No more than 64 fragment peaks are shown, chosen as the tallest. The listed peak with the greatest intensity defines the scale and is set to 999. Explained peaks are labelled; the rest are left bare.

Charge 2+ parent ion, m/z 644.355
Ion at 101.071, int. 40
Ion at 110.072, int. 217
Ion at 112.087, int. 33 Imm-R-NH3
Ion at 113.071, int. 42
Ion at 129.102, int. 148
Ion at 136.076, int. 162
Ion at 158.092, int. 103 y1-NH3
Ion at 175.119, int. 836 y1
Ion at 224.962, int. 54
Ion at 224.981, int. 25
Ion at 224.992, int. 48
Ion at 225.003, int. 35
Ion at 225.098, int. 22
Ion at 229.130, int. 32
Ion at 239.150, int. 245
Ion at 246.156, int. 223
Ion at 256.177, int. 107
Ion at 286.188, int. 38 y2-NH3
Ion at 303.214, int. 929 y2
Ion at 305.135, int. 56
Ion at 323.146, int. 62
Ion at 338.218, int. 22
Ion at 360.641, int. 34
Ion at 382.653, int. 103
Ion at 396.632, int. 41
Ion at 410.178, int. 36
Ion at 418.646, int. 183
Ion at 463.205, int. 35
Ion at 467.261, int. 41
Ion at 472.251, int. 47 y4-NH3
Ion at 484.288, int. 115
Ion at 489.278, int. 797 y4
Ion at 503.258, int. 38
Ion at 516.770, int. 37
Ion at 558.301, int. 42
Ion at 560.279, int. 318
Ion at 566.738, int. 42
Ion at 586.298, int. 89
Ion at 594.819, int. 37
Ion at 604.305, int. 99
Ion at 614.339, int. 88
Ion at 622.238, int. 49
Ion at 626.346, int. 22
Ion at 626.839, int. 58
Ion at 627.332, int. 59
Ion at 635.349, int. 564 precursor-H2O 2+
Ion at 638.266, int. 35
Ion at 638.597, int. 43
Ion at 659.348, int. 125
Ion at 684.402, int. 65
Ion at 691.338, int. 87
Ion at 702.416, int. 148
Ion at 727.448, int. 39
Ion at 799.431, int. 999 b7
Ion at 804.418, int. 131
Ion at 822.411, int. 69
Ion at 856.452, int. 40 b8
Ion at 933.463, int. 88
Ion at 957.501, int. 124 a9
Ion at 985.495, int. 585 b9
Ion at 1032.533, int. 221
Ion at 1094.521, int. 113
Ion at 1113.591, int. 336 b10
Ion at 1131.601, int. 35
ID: DLIAERTGEKR, 80%; alternatively other, 20%

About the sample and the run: enzyme=trypsin. Fragment spectra were generated by HCD and measured on Q Exactive HF.